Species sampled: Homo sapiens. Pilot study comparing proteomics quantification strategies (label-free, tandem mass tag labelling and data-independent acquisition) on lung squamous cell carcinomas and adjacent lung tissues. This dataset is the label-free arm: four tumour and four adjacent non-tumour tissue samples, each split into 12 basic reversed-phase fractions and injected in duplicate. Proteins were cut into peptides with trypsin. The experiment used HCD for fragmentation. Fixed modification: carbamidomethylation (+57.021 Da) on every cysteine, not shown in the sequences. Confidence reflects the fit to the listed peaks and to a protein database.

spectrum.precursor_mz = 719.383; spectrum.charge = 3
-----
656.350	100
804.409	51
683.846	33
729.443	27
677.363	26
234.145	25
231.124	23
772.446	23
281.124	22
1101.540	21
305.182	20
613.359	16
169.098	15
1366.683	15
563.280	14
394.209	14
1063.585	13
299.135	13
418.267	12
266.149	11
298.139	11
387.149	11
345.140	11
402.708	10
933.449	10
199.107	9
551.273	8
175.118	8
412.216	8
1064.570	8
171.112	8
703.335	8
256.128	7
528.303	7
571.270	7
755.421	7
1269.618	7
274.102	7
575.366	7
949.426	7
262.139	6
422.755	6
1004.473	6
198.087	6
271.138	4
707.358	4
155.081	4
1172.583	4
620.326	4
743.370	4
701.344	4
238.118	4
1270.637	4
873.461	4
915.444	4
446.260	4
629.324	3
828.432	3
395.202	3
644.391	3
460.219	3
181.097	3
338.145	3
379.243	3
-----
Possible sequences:
- [+43.0058]-GPTLLKHPPAPAEPSSDLASK 99%
Molecular formula: C95H154N26O31; Intensity explained: 56%; Bond coverage: 14 of 20; From protein: Ribosome-binding protein 1 (RRBP1, Q9P2E9); Protein positions: 1093-1113; Organism: Homo sapiens; Stretches of unproven order: G1-P2, L5-H7, P11-A12, S16-D17, S20-K21
Ion assignments: 804.409 (y8), 683.846 (y14 2+), 234.145 (y2), 772.446 (b7-H2O), 281.124 (b3-H2O), 1101.540 (y11), 305.182 (y3), 169.098 (int(PA)), 1366.683 (y14), 563.280 (int(PPAPAE)), 394.209 (b4-H2O), 299.135 (b3), 418.267 (y4), 266.149 (int(PPA)), 298.139 (int(PAE)), 387.149 (int(PSSD)), 402.708 (y8 2+), 933.449 (y9), 199.107 (int(PT)), 551.273 (y11 2+), 412.216 (b4), 171.112 (int(PT-CO)), 528.303 (b10 2+), 571.270 (int(PSSDLA)), 1269.618 (y13), 198.087 (b2), 271.138 (a3), 707.358 (y7), 1172.583 (y12), 620.326 (y6), 743.370 (y15-H2O 2+), 915.444 (y9-H2O), 181.097 (int(PT-H2O)), 379.243 (int(LKH))